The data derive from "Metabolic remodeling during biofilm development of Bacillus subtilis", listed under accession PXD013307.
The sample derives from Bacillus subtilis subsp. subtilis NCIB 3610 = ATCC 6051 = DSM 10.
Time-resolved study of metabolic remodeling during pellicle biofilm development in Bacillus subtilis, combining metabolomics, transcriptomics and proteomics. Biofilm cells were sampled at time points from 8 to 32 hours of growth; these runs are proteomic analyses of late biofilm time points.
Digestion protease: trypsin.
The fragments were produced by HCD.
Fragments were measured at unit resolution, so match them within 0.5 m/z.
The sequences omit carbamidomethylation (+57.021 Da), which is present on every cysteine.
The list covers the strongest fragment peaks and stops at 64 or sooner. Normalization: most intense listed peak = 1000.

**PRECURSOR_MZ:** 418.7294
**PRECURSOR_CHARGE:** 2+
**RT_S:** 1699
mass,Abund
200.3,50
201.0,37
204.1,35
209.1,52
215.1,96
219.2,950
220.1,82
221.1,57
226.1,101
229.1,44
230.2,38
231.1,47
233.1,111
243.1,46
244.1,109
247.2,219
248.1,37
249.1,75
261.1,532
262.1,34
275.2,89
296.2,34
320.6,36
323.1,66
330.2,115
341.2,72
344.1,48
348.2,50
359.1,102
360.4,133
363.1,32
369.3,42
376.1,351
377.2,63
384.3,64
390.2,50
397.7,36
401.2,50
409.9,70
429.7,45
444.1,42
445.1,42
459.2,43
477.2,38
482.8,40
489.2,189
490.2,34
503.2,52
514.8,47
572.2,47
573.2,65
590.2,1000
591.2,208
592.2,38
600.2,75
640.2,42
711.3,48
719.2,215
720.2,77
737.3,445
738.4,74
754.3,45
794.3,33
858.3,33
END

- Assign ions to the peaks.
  {"590.2": "y5", "219.2": "a2", "261.1": "y2", "737.3": "y6", "376.1": "y3", "247.2": "b2", "719.2": "y6-H2O", "591.2": "y5 iso1", "489.2": "y4", "360.4": "y6-H2O++", "330.2": "b3-H2O", "244.1": "y2-NH3", "359.1": "y3-NH3", "738.4": "y6 iso1", "377.2": "y3 iso1", "348.2": "b3", "243.1": "y2-H2O", "229.1": "b2-H2O", "490.2": "y4 iso1"}

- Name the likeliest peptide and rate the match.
  VFTLDNK
Confidence: 99%
Competing matches: none close

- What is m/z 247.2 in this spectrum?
  At m/z 247.2: b2, corresponding to the first 2 residues (VF), charge 1+.

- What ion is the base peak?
  That's y5 at m/z 590.2, in other words the last 5 residues (TLDNK), charge 1+.

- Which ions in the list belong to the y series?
  y2, y3, y4, y5 and y6.